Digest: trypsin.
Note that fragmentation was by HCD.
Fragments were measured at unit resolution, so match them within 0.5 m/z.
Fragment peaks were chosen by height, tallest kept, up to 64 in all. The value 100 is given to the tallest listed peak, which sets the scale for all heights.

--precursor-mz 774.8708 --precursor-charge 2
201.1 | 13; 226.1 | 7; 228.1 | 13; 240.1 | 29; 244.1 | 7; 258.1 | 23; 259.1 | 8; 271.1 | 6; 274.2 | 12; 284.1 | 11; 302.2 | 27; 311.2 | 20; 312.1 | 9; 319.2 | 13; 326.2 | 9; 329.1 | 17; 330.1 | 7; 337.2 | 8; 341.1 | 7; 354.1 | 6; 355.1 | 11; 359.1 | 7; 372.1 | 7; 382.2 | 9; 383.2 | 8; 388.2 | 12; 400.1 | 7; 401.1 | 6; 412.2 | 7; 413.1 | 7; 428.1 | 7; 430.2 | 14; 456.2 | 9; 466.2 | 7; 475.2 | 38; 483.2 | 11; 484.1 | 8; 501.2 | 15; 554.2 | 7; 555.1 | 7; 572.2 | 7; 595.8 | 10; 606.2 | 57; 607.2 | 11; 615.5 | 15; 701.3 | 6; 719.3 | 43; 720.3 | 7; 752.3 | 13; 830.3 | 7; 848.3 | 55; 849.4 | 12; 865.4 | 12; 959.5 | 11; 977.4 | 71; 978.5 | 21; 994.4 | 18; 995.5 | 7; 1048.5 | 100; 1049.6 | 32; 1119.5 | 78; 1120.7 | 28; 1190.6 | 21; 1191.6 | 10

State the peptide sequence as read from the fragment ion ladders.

Neutral mass 1547.727 Da (precursor m/z 774.8708, 2+).

The y-ion series, read from the C-terminus, with a start of 19.018 (water plus a proton):
y2 274.2: +255.2 = a gap that could be R + V
y3 388.2: +114.0 = N
y4 475.2: +87.0 = S
y5 606.2: +131.0 = M
y6 719.3: +113.1 = L/I
y7 848.3: +129.0 = E
y8 977.4: +129.1 = E
y9 1048.5: +71.1 = A
y10 1119.5: +71.0 = A
Intact peptide (MH+) less the final y ion: 429.2 = a gap, left open

b series from the N-terminal end, starting value H+ (1.007):
b? 302.2: +301.2 = a gap that could be D + W
b? 430.2: +128.0 = K/Q
b? 501.2: +71.0 = A
b? 572.2: +71.0 = A
b? 701.3: +129.1 = E
b? 830.3: +129.0 = E

Sequence with mass gaps: {301.2}(K/Q)AAEELMSN{255.2}. I and L are not distinguished.

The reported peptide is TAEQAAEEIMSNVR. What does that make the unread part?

TAE accounts for the 301.2 gap (calc. 301.127).
VR accounts for the 255.2 gap (calc. 255.170).
Whole peptide: calculated 1547.725 Da, measured 1547.727.

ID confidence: 0.99
Annotation:
- y2+, 274.2
- b3-H2O+, 284.1
- b3+, 302.2
- y3+, 388.2
- b4-H2O+, 412.2
- b4+, 430.2
- y4+, 475.2
- b5-H2O+, 483.2
- b5+, 501.2
- b6-H2O+, 554.2
- b6+, 572.2
- y5+, 606.2
- y5+ iso1, 607.2
- b7+, 701.3
- y6+, 719.3
- y6+ iso1, 720.3
- b8+, 830.3
- y7+, 848.3
- y7+ iso1, 849.4
- y8+, 977.4
- y8+ iso1, 978.5
- y9+, 1048.5
- y9+ iso1, 1049.6
- y10+, 1119.5
- y10+ iso1, 1120.7